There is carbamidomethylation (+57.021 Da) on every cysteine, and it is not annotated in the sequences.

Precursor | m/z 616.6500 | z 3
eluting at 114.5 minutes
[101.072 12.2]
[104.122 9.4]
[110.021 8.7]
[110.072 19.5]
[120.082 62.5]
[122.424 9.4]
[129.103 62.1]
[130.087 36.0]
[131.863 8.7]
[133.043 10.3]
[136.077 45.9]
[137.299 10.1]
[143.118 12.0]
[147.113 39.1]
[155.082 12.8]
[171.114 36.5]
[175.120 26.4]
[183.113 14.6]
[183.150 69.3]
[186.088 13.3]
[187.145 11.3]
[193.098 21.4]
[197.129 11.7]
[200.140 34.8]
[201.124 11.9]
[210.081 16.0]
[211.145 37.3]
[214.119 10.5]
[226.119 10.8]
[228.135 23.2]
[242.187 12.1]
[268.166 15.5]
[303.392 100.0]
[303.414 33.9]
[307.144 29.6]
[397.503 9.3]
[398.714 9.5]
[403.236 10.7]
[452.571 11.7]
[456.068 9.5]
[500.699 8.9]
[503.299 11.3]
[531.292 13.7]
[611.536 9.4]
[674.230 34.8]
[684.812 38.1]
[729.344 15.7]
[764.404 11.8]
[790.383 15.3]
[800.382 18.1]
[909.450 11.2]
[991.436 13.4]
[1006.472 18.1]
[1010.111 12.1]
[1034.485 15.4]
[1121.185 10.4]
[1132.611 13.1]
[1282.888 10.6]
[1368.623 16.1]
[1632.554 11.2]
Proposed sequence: LGVPLGYGGPHAGFFACK
Match probability: 0.90
Mods: only the fixed ones
Formula: C87H126N22O21S
Monoisotopic mass: 1846.9189 Da
Error: +5.0 ppm
Intensity explained: 39%
Protein: Glycine cleavage system P protein (Gldc, Q9VH09)
Organism: Drosophila melanogaster
Measured neutral mass: 1846.928 Da
Stretches of unproven order: L1-G2, V3-L5, G6-G9, P10-H11, G13-A16
Peaks accounted for:
[101.072 12.2] <?>
[104.122 9.4] <?>
[110.021 8.7] <?>
[110.072 19.5] <Imm-H>
[120.082 62.5] <Imm-F>
[122.424 9.4] <?>
[129.103 62.1] <y_1-18>
[130.087 36.0] <y_1-17>
[131.863 8.7] <?>
[133.043 10.3] <Imm-C(cam)>
[136.077 45.9] <Imm-Y>
[137.299 10.1] <?>
[143.118 12.0] <a_2>
[147.113 39.1] <y_1>
[155.082 12.8] <?>
[171.114 36.5] <b_2>
[175.120 26.4] <?>
[183.113 14.6] <?>
[183.150 69.3] <?>
[186.088 13.3] <?>
[187.145 11.3] <?>
[193.098 21.4] <?>
[197.129 11.7] <?>
[200.140 34.8] <?>
[201.124 11.9] <?>
[210.081 16.0] <?>
[211.145 37.3] <?>
[214.119 10.5] <?>
[226.119 10.8] <?>
[228.135 23.2] <?>
[242.187 12.1] <a_3>
[268.166 15.5] <internal-PLG>
[303.392 100.0] <?>
[303.414 33.9] <?>
[307.144 29.6] <y_2>
[397.503 9.3] <?>
[398.714 9.5] <?>
[403.236 10.7] <?>
[452.571 11.7] <?>
[456.068 9.5] <?>
[500.699 8.9] <?>
[503.299 11.3] <?>
[531.292 13.7] <?>
[611.536 9.4] <?>
[674.230 34.8] <?>
[684.812 38.1] <y_13^2>
[729.344 15.7] <y_6>
[764.404 11.8] <?>
[790.383 15.3] <?>
[800.382 18.1] <y_7>
[909.450 11.2] <?>
[991.436 13.4] <?>
[1006.472 18.1] <?>
[1010.111 12.1] <?>
[1034.485 15.4] <y_9>
[1121.185 10.4] <?>
[1132.611 13.1] <?>
[1282.888 10.6] <?>
[1368.623 16.1] <y_13>
[1632.554 11.2] <?>

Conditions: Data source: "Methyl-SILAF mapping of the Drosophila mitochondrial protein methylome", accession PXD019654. Material from Drosophila melanogaster was analysed. The sample was digested using trypsin. The peptide ions were fragmented by HCD.